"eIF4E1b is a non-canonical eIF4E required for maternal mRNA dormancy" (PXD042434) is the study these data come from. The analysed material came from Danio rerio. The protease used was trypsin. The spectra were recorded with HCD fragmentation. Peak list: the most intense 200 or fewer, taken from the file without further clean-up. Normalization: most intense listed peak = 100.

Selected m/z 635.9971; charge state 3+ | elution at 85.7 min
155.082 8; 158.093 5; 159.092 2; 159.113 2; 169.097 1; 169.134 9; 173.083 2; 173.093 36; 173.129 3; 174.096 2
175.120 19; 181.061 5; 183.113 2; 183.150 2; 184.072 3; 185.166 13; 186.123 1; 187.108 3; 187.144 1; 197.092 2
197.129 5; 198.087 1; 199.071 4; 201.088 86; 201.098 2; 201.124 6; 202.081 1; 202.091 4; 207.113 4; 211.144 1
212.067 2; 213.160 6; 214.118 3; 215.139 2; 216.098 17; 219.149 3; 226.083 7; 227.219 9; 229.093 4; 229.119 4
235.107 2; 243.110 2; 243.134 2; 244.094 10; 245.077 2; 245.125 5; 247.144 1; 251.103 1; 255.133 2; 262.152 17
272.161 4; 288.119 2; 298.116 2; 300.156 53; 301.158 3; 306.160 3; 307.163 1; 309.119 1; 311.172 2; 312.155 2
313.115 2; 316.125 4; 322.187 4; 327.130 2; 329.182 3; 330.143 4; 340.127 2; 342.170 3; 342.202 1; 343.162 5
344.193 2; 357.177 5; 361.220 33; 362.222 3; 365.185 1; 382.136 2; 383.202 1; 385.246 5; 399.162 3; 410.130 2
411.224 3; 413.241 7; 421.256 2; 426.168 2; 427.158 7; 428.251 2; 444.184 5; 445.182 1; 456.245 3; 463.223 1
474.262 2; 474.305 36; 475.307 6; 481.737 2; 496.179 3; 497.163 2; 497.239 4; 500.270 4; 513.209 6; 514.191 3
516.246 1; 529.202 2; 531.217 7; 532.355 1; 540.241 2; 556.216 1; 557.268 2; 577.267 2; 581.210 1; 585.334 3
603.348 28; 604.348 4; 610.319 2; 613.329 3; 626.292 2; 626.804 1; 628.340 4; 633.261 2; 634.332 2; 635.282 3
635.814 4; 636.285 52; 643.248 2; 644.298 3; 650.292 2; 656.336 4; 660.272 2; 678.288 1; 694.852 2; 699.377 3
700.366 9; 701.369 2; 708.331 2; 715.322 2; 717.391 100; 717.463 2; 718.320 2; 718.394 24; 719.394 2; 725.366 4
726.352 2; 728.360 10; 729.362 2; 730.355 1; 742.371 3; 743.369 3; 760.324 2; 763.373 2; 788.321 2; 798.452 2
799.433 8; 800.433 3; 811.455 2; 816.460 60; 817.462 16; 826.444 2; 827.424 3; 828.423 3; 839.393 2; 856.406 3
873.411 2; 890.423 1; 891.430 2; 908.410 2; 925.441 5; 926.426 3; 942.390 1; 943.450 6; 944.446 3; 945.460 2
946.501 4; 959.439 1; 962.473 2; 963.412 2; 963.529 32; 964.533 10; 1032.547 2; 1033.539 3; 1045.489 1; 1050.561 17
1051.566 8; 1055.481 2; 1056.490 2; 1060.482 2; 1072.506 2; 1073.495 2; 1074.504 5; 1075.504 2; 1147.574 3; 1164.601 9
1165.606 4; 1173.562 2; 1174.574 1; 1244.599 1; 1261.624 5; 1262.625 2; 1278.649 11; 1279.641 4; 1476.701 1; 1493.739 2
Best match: AEVISQNNSFVNEIVSR (confidence 99%)
PTMs: none
Monoisotopic mass: 1904.9592 Da
Mass error: +5.4 ppm
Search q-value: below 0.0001
Organism: Danio rerio
Observed mass: 1904.969 Da
Residues whose order the peaks leave open: A1-E2
Marked peaks:
ion	m/z
y6	717.391
b2	201.088
y7	816.460
b3	300.156
y4	474.305
a2	173.093
y3	361.220
y8	963.529
y5	603.348
y6+i	718.394
y1	175.120
int(SQ)	216.098
y9	1050.561
y2	262.152
y7+i	817.462
int(VI-CO)	185.166
y11	1278.649
int(NE)	244.094
y8+i	964.533
y6-NH3	700.366
y10	1164.601
y9+i	1051.566
y7-NH3	799.433
b4	413.241
int(NE-H2O)	226.083
b9	943.450
int(IS)	201.124
y4+i	475.307
int(VI)	213.160
int(NEI)	357.177
y11-NH3	1261.624
int(VNE)	343.162
b9-H2O	925.441
y2-NH3	245.125
int(SQNN)	444.184
y1-NH3	158.093
a4	385.246
y5+i	604.348
a3	272.161
y10+i	1165.606
int(SQN)	330.143
int(EV)	229.119
b5	500.270
int(NNS)	316.125
y11+i	1279.641
int(SF-CO)	207.113
int(NN)	229.093
y8-NH3	946.501
y5-H2O	585.334
b7	742.371
y10-NH3	1147.574
b9-NH3	926.426
b9+i	944.446
b3+i	301.158
y9-NH3	1033.539
int(FV-CO)	219.149
int(VNEI)	456.245
y6-H2O	699.377
b7+i	743.369
int(VN)	214.118
int(VS)	187.108
y3+i	362.222
y7-NH3+i	800.433
int(NS-H2O)	184.072
int(IS-CO)	173.129
int(ISQ)	329.182
int(ISQ-H2O)	311.172
b10-H2O	1072.506
y13	1493.739
int(EI)	243.134
y11-NH3+i	1262.625
y3-NH3	344.193
y6-NH3+i	701.369
int(VS-CO)	159.113
y12-H2O^2	694.852
y9-H2O	1032.547
b10-NH3	1073.495
int(NNS-H2O)	298.116
b6-H2O	610.319
int(NN-CO)	201.098
a2+i	174.096
y7-H2O	798.452
int(SF)	235.107
int(QN)	243.110
int(EI-CO)	215.139
y6+2i	719.394
b8-NH3	839.393
int(IS-H2O)	183.113
int(VISQ)	428.251
int(FV)	247.144
int(SQ-H2O)	198.087
int(VS-H2O)	169.097
y13-NH3	1476.701
int(EVI)	342.202
int(NS)	202.081
int(VN-CO)	186.123